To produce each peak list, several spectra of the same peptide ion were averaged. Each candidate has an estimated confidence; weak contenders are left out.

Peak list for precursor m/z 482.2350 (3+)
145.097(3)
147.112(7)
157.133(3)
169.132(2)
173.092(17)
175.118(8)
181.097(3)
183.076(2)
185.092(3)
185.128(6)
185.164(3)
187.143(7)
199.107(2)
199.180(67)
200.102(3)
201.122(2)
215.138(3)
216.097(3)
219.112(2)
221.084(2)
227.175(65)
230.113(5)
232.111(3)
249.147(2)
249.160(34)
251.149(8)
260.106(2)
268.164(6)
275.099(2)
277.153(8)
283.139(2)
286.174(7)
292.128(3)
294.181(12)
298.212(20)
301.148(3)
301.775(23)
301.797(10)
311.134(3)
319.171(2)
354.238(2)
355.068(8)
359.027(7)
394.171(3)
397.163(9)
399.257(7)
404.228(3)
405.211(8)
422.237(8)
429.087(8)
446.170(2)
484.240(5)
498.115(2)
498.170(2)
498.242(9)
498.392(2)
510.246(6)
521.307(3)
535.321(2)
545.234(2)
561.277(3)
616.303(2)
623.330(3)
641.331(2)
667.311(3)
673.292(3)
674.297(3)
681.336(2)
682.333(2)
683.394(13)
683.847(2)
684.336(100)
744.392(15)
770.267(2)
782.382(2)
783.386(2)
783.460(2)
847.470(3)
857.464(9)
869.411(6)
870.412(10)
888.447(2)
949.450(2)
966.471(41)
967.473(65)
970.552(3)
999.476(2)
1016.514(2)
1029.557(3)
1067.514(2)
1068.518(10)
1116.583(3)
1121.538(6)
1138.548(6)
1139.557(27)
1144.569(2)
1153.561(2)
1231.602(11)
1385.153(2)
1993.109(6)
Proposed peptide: LLAT(ph)PSTC(cam)VQFK (high, 95%)
Calculated mass: 1443.6833 Da; Explained intensity: 31%; Cleavages seen: 10 of 11; Protein: 3',5'-cyclic adenosine monophosphate phosphodiesterase CpdA (cpdA, P0AEW4); Location: 217-228; Organism: Escherichia coli; Order taken from the database: none
Fragment matches: 147.112 -> y1 | 199.180 -> a2 | 227.175 -> b2 | 277.153 -> y2-NH3 | 294.181 -> y2 | 298.212 -> b3 | 404.228 -> y3-H2O | 405.211 -> y3-NH3 | 422.237 -> y3 | 446.170 -> internal PSTC(cam) | 521.307 -> y4 | 545.234 -> internal PSTC(cam)V | 673.292 -> internal PSTC(cam)VQ | 681.336 -> y5 | 782.382 -> y6 | 869.411 -> y7 | 949.450 -> y8-NH3 | 966.471 -> y8

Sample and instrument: The sample was prepared from Escherichia coli. Fragmentation mode: HCD.